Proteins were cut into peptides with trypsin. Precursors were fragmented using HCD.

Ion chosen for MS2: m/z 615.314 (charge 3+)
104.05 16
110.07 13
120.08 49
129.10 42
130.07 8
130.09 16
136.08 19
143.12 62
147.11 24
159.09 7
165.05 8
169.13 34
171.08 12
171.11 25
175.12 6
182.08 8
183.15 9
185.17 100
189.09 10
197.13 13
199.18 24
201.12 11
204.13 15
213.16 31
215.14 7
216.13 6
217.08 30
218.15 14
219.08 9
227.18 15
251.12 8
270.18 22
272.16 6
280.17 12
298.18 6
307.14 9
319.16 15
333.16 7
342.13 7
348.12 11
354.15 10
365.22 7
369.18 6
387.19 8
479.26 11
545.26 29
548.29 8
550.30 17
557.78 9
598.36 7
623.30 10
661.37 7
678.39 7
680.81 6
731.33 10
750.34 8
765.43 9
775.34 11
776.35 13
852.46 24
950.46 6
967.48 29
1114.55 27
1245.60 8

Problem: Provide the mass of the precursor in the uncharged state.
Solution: Using (m/z − 1.00728) × 3, the mass is 1842.920 Da.

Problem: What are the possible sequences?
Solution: {"VLGITDMFDSSKANFAK": "high, 99%"}

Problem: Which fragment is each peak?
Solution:
- 104.05: Imm-M
- 120.08: Imm-F
- 129.10: y1-18
- 130.09: y1-17
- 143.12: LG-28 internal
- 147.11: y1
- 171.11: LG internal
- 185.17: a2
- 189.09: TD-28 internal
- 197.13: IT-18 internal
- 201.12: y2-17
- 213.16: b2
- 215.14: IT internal
- 216.13: SK internal
- 217.08: TD internal
- 218.15: y2
- 270.18: b3
- 272.16: GIT internal
- 333.16: ANF internal
- 348.12: TDM internal
- 365.22: y3
- 387.19: GITD internal
- 479.26: y4
- 550.30: y5
- 557.78: y10^2
- 623.30: y11^2
- 661.37: y6-17
- 678.39: y6
- 680.81: y12^2
- 731.33: y13^2
- 765.43: y7
- 852.46: y8
- 950.46: y9-17
- 967.48: y9
- 1114.55: y10
- 1245.60: y11